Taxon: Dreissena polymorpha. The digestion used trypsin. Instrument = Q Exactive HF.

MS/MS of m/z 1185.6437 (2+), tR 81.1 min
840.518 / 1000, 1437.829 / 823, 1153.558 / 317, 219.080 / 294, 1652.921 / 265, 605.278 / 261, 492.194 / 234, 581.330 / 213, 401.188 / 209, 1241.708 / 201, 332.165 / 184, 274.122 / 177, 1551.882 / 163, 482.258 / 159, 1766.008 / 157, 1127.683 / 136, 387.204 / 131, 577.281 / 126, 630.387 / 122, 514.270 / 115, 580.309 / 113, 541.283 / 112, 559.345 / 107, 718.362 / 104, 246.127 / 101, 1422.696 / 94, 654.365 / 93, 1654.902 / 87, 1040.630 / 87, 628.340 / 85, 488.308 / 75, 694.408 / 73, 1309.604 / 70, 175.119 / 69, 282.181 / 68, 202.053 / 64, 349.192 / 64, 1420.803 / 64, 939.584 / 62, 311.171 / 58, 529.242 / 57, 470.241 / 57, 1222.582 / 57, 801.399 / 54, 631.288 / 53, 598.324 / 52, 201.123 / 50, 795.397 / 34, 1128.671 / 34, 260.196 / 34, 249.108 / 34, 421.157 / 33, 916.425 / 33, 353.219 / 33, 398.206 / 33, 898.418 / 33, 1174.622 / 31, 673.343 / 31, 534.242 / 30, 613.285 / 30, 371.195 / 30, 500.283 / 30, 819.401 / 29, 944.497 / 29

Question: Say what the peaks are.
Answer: internal TV = 201.12; b(2) = 219.08; internal IC[Carbamidomethyl]-CO = 246.13; y(2) = 260.20; internal IC[Carbamidomethyl] = 274.12; internal PIA = 282.18; internal NPV = 311.17; b(3) = 332.17; internal PIAA = 353.22; internal AAEV = 371.20; internal IC[Carbamidomethyl]I = 387.20; internal PVNS = 398.21; internal M[Oxidation]IC[Carbamidomethyl] = 421.16; internal PIAAE = 482.26; y(4) = 488.31; b(4) = 492.19; internal M[Oxidation]IC[Carbamidomethyl]I = 534.24; b(5)-CH4SO = 541.28; y(5) = 559.35; a(5) = 577.28; internal PIAAEV = 581.33; internal PVNSTV = 598.32; b(5) = 605.28; y(6) = 630.39; b(6)-CH4SO = 654.37; b(6) = 718.36; b(7)-H2O = 801.40; y(8) = 840.52; b(8)-NH3 = 916.43; y(9) = 939.58; y(10) = 1040.63; y(12) = 1241.71; y(14)-NH3 = 1420.80; y(14) = 1437.83; y(15) = 1551.88; y(16) = 1652.92; y(17) = 1766.01

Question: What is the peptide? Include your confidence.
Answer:
1. AM[Oxidation]IC[Carbamidomethyl]IITNPVNSTVPIAAEVLK - firm

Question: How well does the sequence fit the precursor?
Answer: Theoretical m/z 1185.6422; mass error +1.3 ppm.

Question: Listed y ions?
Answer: y2, y4, y5, y6, y8, y9, y10, y12, y14, y15, y16 and y17.

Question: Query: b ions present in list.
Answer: b2, b3, b4, b5 and b6.